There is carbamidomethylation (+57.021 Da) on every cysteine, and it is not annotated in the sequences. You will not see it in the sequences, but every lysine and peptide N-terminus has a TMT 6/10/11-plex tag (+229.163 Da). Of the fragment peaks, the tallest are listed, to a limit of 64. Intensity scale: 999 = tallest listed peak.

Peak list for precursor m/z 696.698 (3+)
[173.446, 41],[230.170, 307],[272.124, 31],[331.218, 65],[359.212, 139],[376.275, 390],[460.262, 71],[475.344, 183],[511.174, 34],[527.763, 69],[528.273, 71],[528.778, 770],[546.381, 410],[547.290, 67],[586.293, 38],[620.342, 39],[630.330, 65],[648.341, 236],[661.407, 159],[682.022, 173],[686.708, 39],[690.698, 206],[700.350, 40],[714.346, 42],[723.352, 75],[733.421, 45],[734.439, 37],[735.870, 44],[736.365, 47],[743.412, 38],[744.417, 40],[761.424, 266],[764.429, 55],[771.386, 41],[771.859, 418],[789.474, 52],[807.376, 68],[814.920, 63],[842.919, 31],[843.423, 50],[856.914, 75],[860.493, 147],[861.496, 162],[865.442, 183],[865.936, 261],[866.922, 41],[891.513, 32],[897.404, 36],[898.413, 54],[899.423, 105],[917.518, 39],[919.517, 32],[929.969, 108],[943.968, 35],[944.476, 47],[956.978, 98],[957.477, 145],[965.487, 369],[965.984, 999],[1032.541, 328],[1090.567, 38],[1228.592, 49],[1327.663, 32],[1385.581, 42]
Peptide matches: unidentified
Precursor neutral mass: 2087.072 Da

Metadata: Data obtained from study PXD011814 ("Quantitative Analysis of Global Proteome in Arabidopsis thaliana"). Organism: Arabidopsis thaliana. Conditions of this sample: material: seedling. The protein sample was treated with trypsin for digestion. Data were collected with HCD fragmentation on Q Exactive.